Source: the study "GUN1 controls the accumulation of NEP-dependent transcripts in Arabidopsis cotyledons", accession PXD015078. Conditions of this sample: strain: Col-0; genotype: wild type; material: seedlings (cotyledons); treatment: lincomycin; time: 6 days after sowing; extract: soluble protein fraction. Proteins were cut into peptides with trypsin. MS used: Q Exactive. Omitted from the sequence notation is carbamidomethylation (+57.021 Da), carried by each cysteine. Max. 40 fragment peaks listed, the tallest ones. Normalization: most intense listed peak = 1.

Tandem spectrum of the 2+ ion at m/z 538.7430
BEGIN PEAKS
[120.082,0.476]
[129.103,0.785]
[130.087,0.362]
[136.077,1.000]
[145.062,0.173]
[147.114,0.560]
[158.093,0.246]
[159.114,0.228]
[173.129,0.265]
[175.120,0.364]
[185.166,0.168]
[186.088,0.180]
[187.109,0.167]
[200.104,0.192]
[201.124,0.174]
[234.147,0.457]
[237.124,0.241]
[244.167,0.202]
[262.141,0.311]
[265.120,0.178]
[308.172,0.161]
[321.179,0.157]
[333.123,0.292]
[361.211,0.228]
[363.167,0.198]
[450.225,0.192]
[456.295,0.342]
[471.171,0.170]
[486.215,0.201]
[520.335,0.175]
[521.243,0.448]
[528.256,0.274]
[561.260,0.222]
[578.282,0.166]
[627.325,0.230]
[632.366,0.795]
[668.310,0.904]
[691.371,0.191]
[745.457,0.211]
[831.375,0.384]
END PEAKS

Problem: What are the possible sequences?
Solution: SGTYFCVDK
Match probability: 0.99
Also possible: n/a

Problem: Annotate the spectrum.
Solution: immonium Y 136.08, y5 668.31, y1-H2O 129.10, y1 147.11, immonium F 120.08, y4 521.24, y6 831.38, y1-NH3 130.09, y2 262.14, y3 361.21, b2 145.06, internal-YFC 471.17

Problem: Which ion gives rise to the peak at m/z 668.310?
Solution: m/z 668.310: y5, the last 5 residues (FCVDK), charge 1+.

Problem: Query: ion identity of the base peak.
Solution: At m/z 136.077: immonium Y, corresponding to the immonium ion of tyrosine.

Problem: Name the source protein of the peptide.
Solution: Ferredoxin-thioredoxin reductase catalytic chain, chloroplastic (FTRC, Q9SJ89), residues 55 to 63.